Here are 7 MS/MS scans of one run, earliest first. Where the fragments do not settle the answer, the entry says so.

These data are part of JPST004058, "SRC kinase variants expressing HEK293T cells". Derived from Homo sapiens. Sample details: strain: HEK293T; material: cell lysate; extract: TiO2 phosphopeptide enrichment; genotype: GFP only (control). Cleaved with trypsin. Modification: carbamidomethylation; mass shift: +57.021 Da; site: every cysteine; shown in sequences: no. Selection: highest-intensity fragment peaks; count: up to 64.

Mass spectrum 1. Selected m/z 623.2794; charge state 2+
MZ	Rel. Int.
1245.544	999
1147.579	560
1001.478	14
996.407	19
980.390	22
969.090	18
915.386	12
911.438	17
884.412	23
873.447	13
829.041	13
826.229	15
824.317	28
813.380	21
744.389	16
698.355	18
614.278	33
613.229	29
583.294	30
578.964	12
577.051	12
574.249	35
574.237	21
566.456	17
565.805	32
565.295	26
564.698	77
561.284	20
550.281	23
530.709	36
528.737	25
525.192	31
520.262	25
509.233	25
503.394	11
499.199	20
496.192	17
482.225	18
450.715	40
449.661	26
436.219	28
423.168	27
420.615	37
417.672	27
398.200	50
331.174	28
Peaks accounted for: 915.39 [y9], 331.17 [b3], 824.32 [b8], 813.38 [b9-H3PO4], 980.39 [b10-H2O], 450.72 [b10-H3PO4++], 1001.48 [b11-H3PO4], 614.28 [prec-H2O++], 1245.54 [prec]
Peptide matches:
1) SSRPAS[+79.9663]ASSSTK (confidence 50%)
2) SSRPASAS[+79.9663]SSTK (confidence 20%)
3) SSRPASASS[+79.9663]STK (confidence 10%)
4) SSRPASASSS[+79.9663]TK (confidence 5%)
Too few site-determining ions to place the modification firmly.

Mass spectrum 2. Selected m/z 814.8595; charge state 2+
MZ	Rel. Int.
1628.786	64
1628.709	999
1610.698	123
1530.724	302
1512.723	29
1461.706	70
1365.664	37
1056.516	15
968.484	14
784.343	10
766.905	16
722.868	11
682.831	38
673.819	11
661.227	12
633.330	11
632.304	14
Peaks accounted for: 968.48 [y8], 632.30 [y11++], 682.83 [y12++], 1461.71 [y13], 661.23 [b6], 673.82 [y12-H2O++], 1628.71 [prec]
Peptide matches:
1) S[+79.9663]PTHASPQHTQTEK (confidence 90%)

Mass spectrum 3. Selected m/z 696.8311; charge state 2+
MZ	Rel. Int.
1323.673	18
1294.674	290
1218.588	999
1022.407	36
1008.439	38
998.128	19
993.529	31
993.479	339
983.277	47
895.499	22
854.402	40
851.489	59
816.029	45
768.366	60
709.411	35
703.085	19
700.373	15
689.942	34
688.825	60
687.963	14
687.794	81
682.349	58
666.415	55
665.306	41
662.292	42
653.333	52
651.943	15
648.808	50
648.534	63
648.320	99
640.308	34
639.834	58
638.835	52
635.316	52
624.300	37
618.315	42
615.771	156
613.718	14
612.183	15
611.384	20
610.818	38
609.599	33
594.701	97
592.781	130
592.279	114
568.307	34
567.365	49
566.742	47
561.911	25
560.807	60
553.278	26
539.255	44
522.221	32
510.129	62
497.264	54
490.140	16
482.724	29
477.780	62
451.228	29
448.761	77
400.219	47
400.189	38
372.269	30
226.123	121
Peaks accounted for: 539.26 [y4], 640.31 [y5], 768.37 [y6], 993.48 [y8], 1218.59 [y10], 854.40 [b8], 895.50 [y8-H3PO4], 560.81 [y10-H3PO4++], 451.23 [internal PQPQ]
Peptide matches:
1) SSPQPQQTS[+79.9663]PKK (confidence 90%)

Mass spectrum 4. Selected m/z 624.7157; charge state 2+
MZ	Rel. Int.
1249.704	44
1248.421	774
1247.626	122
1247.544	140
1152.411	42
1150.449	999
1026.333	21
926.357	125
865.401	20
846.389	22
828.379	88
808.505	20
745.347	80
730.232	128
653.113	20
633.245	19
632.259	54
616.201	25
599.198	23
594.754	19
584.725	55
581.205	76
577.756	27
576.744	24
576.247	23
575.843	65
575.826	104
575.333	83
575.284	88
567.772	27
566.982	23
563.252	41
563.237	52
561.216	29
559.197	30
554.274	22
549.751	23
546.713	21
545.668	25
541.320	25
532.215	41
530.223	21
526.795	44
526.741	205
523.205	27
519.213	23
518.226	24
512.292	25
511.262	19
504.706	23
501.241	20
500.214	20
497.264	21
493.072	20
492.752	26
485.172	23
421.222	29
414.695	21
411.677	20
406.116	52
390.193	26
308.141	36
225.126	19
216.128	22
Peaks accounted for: 563.24 [y6], 730.23 [y7], 581.21 [y10++], 406.12 [b3], 632.26 [y7-H3PO4], 745.35 [y8-H3PO4], 926.36 [y9-H3PO4], 532.22 [y10-H3PO4++], 308.14 [b3-H3PO4], 421.22 [b4-H3PO4], 616.20 [prec-NH3++], 1248.42 [prec]
Peptide matches:
1) SHT[+79.9663]LS[+79.9663]GGCGGR (confidence 65%)
2) S[+79.9663]HTLS[+79.9663]GGCGGR (confidence 35%)
Too few site-determining ions to place the modification firmly.

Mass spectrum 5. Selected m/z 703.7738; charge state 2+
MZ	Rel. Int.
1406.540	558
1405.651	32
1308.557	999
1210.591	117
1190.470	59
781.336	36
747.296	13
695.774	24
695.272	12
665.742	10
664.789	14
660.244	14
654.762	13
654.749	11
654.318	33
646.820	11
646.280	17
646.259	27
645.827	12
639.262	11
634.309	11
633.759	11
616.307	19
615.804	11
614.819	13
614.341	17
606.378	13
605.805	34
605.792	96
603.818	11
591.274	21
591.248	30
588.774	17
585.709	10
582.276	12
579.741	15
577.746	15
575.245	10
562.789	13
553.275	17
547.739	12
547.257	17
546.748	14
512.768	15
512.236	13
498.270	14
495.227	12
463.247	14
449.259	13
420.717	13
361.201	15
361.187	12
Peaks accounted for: 361.19 [y3], 614.34 [y5], 781.34 [y6], 512.24 [y8++], 1190.47 [y9], 660.24 [y10++], 463.25 [y8-H3PO4++], 546.75 [y9-H3PO4++], 695.27 [prec-NH3++], 1406.54 [prec]
Peptide matches:
1) SES[+79.9663]LES[+79.9663]PRGER (confidence 90%)

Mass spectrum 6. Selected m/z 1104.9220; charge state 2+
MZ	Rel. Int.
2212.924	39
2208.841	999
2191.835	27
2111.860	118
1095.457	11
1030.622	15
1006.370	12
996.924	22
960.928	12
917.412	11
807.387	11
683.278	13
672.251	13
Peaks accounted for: 807.39 [y7], 2208.84 [prec]
Peptide matches:
1) AQSNGSGNGSDS[+79.9663]EMDTSSLER (confidence 20%)
2) AQSNGSGNGS[+79.9663]DSEMDTSSLER (confidence 15%)
3) AQSNGS[+79.9663]GNGSDSEMDTSSLER (confidence 10%)
4) AQS[+79.9663]NGSGNGSDSEMDTSSLER (confidence 5%)
Too few site-determining ions to place the modification firmly.

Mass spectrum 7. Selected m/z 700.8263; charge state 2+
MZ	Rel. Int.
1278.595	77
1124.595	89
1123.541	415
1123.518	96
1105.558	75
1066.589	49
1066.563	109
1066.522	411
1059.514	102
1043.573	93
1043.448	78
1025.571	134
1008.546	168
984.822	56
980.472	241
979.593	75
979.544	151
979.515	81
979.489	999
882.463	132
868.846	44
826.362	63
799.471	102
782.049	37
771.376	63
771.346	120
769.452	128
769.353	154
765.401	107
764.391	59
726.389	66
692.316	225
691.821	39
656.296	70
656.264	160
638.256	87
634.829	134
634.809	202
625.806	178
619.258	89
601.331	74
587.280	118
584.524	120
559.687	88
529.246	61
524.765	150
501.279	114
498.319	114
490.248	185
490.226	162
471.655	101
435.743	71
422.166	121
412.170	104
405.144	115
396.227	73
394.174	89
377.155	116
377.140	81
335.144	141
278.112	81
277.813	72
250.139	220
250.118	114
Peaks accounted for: 656.26 [y6], 769.35 [y7], 979.49 [y9], 490.25 [y9++], 1066.52 [y10], 1123.54 [y11], 278.11 [b2], 422.17 [b4], 638.26 [y6-H2O], 524.77 [y10-H2O++], 1025.57 [y11-H3PO4], 634.81 [y12-H2O++], 405.14 [b4-NH3], 1059.51 [b11-H3PO4], 250.12 [a2], 394.17 [a4], 691.82 [prec-H2O++], 692.32 [prec-NH3++]
Peptide matches:
1) NYGSPLISGST[+79.9663]PK (confidence 55%)
2) NYGSPLISGS[+79.9663]TPK (confidence 35%)
3) NYGSPLIS[+79.9663]GSTPK (confidence 10%)
Too few site-determining ions to place the modification firmly.